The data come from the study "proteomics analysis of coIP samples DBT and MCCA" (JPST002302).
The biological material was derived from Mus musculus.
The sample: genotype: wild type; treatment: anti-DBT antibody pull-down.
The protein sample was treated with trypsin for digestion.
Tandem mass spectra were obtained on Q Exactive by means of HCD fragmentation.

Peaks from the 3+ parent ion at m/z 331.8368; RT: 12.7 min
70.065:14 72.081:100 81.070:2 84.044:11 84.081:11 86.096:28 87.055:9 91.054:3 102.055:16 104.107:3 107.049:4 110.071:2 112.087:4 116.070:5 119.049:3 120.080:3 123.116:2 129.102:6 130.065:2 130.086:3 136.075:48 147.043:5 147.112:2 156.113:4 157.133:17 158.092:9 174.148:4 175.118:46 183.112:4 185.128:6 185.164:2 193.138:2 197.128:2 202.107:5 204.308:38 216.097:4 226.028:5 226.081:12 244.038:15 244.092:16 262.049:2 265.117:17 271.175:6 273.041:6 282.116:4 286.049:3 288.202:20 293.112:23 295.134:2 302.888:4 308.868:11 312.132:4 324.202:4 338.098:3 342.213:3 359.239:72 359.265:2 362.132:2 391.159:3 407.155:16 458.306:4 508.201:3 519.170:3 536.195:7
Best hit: YENEVALR (almost certain, 99%)
Mods: none
Formula: C43H68N12O15
Theoretical neutral mass: 992.4927 Da
Precursor mass error: -4.2 ppm
Share of listed intensity explained: 71%
Neutral mass: 992.489 Da
Ion assignments: 72.08 [imm. V], 359.24 [y3], 136.08 [imm. Y], 175.12 [y1], 86.10 [imm. L/I], 293.11 [b2], 288.20 [y2], 157.13 [internal AL-CO], 265.12 [a2], 244.09 [internal EN], 407.16 [b3], 102.06 [imm. E], 226.08 [internal EN-H2O], 84.04 [imm. E-H2O], 158.09 [y1-NH3], 87.06 [imm. N], 536.20 [b4], 271.18 [y2-NH3], 185.13 [internal AL], 458.31 [y4], 216.10 [internal EN-CO], 112.09 [imm. R-NH3], 342.21 [y3-NH3], 519.17 [b4-NH3], 508.20 [a4]